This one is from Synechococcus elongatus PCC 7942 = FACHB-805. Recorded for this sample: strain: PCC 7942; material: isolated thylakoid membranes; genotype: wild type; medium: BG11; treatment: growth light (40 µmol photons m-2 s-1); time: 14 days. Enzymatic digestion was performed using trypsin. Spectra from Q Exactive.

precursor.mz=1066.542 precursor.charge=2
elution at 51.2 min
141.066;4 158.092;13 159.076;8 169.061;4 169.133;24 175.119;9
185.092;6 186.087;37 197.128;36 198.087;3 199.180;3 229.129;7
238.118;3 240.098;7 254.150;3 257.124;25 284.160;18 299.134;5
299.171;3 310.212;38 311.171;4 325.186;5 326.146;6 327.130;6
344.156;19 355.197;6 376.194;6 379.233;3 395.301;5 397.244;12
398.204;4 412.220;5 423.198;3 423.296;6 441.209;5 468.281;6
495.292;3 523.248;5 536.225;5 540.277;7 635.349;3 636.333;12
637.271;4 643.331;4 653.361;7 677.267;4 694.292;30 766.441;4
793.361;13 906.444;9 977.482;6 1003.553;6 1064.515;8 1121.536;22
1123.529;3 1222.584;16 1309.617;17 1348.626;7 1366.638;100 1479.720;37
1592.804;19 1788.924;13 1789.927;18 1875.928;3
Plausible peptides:
1. NAASPVLIGSTGSALVGTC[Carbamidomethyl]GGSR, 99%
PTMs: carbamidomethylation on C19; Chemical formula: C87H150N28O32S; Monoisotopic mass: 2131.0692 Da; Explained intensity: 90%; Bonds covered: 19 of 22; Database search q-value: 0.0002; Protein match: Phycobilisome rod linker polypeptide (Synpcc7942_1049, Q31PE0); Residues: 196-218; Protein's organism: Synechococcus elongatus; Residues whose order the peaks leave open: N1-A2, G20-S22
Fragment matches:
m/z 175.119: y1
m/z 376.194: y4
m/z 536.225: y5
m/z 637.271: y6
m/z 694.292: y7
m/z 793.361: y8
m/z 906.444: y9
m/z 977.482: y10
m/z 1064.515: y11
m/z 1121.536: y12
m/z 1222.584: y13
m/z 1309.617: y14
m/z 1366.638: y15
m/z 1479.720: y16
m/z 1592.804: y17
m/z 1788.924: y19
m/z 186.087: b2
m/z 257.124: b3
m/z 344.156: b4
m/z 441.209: b5
m/z 540.277: b6
m/z 653.361: b7
m/z 766.441: b8
m/z 677.267: y7-NH3
m/z 1348.626: y15-H2O
m/z 169.061: b2-NH3
m/z 240.098: b3-NH3
m/z 326.146: b4-H2O
m/z 327.130: b4-NH3
m/z 423.198: b5-H2O
m/z 523.248: b6-NH3
m/z 635.349: b7-H2O
m/z 636.333: b7-NH3
m/z 158.092: a2
m/z 229.129: a3
m/z 141.066: AS-H2O internal
m/z 159.076: AS internal
m/z 169.133: PV-CO internal
m/z 185.092: SP internal
m/z 197.128: PV internal
m/z 284.160: SPV internal
m/z 310.212: PVL internal
m/z 355.197: ASPV internal
m/z 397.244: SPVL internal
m/z 423.296: PVLI internal
m/z 1789.927: y19 isotope